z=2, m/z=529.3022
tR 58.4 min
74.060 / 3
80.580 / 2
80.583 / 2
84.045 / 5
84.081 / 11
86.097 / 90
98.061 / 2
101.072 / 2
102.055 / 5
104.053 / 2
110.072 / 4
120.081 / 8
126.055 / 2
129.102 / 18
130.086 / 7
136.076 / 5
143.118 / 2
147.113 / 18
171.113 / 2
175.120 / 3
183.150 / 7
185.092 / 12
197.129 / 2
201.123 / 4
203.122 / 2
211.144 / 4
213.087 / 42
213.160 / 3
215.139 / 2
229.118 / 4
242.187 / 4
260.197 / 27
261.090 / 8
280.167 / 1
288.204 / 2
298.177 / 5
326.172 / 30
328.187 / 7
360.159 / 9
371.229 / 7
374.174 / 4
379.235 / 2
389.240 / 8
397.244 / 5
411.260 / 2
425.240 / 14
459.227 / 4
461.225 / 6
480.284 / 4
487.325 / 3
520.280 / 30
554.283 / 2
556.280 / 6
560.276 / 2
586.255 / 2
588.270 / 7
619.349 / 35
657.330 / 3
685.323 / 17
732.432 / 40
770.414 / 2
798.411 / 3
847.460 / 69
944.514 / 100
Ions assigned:
84.045	E-H2O immonium
84.081	K-NH3 immonium
86.097	L/I immonium
102.055	E immonium
104.053	M immonium
129.102	y1-H2O
130.086	y1-NH3
147.113	y1
183.150	a2
185.092	PD-CO internal
201.123	DI-CO internal
211.144	b2
213.087	PD internal
213.160	IV internal
229.118	DI internal
242.187	y2-H2O
260.197	y2
261.090	ME internal
298.177	a3
326.172	b3
328.187	DIV internal
360.159	VME internal
371.229	y3-H2O
374.174	MEL internal
389.240	y3
425.240	PDIV internal
459.227	DIVM internal
520.280	y4
556.280	PDIVM internal
619.349	y5
685.323	PDIVME internal
732.432	y6
770.414	a7
798.411	b7
847.460	y7
944.514	y8
Proposed peptide: IPDIVMELK (prob. 99%)
Modifications: none
Calculated monoisotopic mass: 1056.5889 Da
Error: +0.9 ppm
Cleavages seen: 8 of 8
Source protein: ABC transporter, substrate-binding protein, family 3 (FUT82_03680, A0A0B7GX12)
Position in protein: 188-196
Neutral mass: 1056.590 Da

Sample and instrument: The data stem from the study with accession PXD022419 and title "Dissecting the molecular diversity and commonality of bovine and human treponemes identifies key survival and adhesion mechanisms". Cell pellets lysed in SDS/DTT with heating and sonication, FASP digestion with trypsin, desalted; nanoLC on a 50 cm C18 column with a 90 min gradient; Q Exactive data-dependent top-10 HCD. Conditions of this sample: organism: Treponema phagedenis; material: cell pellet. Protease for the digest: trypsin. Note that the instrument was Q Exactive.